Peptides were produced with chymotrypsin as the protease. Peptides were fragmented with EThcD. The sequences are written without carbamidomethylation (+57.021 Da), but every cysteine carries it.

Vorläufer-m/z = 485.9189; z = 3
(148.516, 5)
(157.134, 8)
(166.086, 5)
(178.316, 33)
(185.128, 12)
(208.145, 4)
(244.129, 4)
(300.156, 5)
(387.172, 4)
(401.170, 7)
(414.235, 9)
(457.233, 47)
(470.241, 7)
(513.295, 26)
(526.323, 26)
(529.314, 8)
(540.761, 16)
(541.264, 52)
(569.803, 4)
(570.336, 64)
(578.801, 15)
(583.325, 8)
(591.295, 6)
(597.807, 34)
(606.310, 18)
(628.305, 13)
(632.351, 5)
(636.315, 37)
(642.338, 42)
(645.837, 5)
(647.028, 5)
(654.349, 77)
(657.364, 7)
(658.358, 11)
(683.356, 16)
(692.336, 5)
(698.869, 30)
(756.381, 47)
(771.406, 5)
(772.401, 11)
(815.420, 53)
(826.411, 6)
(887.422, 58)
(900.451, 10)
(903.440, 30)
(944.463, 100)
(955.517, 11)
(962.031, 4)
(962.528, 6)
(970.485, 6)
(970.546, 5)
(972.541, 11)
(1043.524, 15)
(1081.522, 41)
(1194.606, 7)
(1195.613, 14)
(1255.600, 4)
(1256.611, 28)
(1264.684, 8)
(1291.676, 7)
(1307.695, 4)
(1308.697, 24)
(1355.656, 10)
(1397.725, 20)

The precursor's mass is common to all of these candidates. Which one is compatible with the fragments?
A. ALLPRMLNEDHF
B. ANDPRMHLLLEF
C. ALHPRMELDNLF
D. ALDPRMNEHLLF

Chosen: D (ALDPRMNEHLLF). Match counts for b, y, c and z ions: 8 for A, 4 for B, 10 for C and 27 for D.

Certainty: near certain, 99%
Ions assigned: a2 157.134, y1 166.086, b2 185.128, b3 300.156, c4 414.235, z4 513.295, y4 529.314, c9^2 541.264, c5 570.336, y9^2 578.801, c10^2 597.807, z10^2 628.305, y10^2 636.315, z5 642.338, b11^2 645.837, c11^2 654.349, y5 658.358, z6 756.381, y6 772.401, c7 815.420, z7 887.422, y7 903.440, c8 944.463, z8 1043.524, c9 1081.522, c10 1194.606, z10 1255.600, z10+H 1256.611, c11 1307.695